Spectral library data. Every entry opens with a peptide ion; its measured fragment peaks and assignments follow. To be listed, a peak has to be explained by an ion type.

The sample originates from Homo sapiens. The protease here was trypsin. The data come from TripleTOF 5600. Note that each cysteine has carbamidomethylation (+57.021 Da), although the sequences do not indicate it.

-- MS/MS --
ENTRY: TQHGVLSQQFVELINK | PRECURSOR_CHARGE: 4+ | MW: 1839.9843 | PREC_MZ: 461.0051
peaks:
84.045 / 24 immonium E-H2O
86.099 / 29 immonium L/I
101.073 / 15 immonium Q
120.082 / 91 immonium F
147.114 / 11 y1
201.123 / 21 LS internal
244.133 / 28 y2-NH3
261.158 / 100 y2
356.232 / 12 y3-H2O
367.176 / 15 b3
374.240 / 47 y3
407.240 / 14 HGVL internal
417.221 / 16 b8-H2O²⁺
424.202 / 29 b4
481.747 / 22 b9-NH3²⁺
487.326 / 23 y4
495.271 / 24 a5
523.268 / 65 b5
598.369 / 24 y5-H2O
616.360 / 76 y5
636.354 / 62 b6
705.380 / 12 b7-H2O
706.362 / 11 b7-NH3
715.435 / 72 y6
723.398 / 14 b7
833.435 / 15 b8-H2O
851.448 / 11 b8
862.510 / 32 y7
979.514 / 19 b9
Posterior probability: 0.99